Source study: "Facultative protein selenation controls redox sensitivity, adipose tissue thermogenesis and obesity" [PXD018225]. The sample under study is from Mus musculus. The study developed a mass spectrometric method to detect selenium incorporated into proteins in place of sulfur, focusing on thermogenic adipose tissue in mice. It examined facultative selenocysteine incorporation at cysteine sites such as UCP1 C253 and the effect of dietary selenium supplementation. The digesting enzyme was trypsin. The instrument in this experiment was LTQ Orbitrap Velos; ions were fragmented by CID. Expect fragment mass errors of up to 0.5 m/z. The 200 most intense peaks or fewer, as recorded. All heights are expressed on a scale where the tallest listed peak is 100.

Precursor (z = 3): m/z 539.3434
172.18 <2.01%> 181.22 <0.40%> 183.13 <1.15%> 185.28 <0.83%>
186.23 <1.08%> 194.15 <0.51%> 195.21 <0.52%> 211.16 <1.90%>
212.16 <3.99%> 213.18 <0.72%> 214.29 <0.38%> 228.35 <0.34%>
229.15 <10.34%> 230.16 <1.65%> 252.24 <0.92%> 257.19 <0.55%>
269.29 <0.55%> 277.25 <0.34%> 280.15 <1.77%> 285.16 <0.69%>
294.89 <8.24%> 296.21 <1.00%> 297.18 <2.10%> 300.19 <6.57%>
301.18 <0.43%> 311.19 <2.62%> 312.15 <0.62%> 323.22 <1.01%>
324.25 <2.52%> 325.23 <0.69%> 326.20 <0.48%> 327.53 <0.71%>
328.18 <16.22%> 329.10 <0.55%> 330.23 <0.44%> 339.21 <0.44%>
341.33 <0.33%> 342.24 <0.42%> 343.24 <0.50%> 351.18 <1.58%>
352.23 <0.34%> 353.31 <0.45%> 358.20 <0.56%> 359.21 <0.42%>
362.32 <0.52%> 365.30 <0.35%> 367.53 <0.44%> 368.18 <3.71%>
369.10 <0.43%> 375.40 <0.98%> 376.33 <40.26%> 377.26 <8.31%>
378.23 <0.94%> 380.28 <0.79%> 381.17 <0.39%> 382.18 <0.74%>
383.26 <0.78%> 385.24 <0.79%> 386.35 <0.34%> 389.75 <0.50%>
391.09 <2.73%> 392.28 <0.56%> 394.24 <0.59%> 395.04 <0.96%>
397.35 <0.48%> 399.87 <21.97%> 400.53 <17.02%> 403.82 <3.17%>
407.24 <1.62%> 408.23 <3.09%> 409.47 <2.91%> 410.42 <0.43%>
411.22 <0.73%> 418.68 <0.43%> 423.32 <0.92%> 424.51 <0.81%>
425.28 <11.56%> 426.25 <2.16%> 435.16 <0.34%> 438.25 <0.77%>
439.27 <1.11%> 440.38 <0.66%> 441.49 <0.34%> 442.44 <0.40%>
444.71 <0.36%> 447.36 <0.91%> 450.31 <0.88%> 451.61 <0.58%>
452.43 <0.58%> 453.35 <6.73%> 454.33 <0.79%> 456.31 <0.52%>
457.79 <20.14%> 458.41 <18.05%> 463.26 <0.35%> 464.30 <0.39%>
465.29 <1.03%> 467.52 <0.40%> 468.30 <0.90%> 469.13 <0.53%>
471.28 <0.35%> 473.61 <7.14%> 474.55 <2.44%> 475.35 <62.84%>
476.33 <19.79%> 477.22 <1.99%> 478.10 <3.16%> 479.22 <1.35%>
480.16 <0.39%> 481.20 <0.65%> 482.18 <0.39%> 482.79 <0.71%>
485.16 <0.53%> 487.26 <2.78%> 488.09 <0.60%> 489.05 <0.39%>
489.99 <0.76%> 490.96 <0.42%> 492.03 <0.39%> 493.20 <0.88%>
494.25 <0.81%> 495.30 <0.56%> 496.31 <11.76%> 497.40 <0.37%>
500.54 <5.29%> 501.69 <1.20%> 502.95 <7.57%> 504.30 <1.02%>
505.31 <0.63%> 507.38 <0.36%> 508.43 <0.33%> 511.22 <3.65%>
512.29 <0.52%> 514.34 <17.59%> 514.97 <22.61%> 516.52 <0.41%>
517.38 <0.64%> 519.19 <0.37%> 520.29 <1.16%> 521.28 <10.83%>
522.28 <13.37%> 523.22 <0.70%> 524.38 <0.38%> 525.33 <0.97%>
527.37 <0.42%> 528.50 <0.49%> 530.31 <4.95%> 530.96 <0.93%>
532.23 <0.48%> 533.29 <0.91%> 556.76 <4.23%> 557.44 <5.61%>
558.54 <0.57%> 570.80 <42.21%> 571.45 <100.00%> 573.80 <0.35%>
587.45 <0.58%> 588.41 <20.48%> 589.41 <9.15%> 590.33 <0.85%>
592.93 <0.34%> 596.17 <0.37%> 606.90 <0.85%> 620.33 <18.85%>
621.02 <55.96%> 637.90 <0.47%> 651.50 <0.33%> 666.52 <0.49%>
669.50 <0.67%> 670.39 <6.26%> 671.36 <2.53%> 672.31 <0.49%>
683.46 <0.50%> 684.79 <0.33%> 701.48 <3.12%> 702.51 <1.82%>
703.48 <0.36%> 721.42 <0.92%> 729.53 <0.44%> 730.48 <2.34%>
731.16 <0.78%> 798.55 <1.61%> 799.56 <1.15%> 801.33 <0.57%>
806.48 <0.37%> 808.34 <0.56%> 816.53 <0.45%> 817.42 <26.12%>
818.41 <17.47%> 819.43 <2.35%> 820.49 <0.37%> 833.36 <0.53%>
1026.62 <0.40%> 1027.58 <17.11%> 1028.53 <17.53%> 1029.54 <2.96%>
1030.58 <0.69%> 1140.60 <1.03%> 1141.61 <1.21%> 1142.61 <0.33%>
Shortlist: {"(tmt)-MLNVARLNVK(tmt)": "good"}
Chemical formula: C66[13C]8H132N18[15N]2O17S | Theoretical neutral mass: 1615.0009 Da | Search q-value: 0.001 | Neutral mass: 1615.008 Da | Residues whose order the peaks leave open: M1-N3, V4-R6
Assignments: 376.33 (y1+) | 475.35 (y2+) | 1028.53 (y7+) | 514.97 (y7++) | 588.41 (b3+) | 457.79 (b6++) | 1027.58 (b7+) | 514.34 (b7++) | 621.02 (b9++) | 670.39 (b4-NH3+) | 571.45 (b8++ or y3-H2O+) | 377.26 (y1+ iso1) | 476.33 (y2+ iso1) | 671.36 (b4-NH3+ iso1) | 1029.54 (y7+ iso1)